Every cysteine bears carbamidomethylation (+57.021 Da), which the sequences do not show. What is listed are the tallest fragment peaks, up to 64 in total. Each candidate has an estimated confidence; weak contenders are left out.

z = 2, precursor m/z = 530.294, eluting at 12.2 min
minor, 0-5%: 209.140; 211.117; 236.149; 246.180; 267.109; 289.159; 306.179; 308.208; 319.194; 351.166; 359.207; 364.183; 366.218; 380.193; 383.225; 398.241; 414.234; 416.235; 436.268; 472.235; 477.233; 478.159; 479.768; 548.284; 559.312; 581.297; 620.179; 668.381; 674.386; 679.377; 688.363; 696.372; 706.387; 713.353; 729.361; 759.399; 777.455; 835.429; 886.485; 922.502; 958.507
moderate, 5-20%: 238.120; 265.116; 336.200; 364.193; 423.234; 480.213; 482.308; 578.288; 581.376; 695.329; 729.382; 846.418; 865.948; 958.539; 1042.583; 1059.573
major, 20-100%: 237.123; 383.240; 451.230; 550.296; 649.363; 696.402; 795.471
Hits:
* TYVDVVHVK | 99%
Mods: none; Calculated mass: 1058.5760 Da; Explained intensity: 62%; Bond coverage: 7 of 8; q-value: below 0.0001; Observed mass: 1058.573 Da; Order not shown by the fragments: V8-K9
Identified fragments: 237.123 [a2], 246.180 [y2], 265.116 [b2], 336.200 [int. VVH], 364.183 [b3], 366.218 [y3-NH3], 383.240 [y3], 398.241 [y7²⁺], 451.230 [int. DVVH], 477.233 [int. YVDV], 479.768 [y8²⁺], 482.308 [y4], 578.288 [b5], 581.376 [y5], 679.377 [y6-NH3], 696.402 [y6], 777.455 [y7-H2O], 795.471 [y7], 958.539 [y8]

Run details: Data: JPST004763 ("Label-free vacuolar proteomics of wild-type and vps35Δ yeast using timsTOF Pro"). Sample: Saccharomyces cerevisiae. The sample: strain: BY4741; material: isolated vacuoles; genotype: vps35 deletion; time: stationary phase. Proteolysis: trypsin. Instrument used: timsTOF Pro.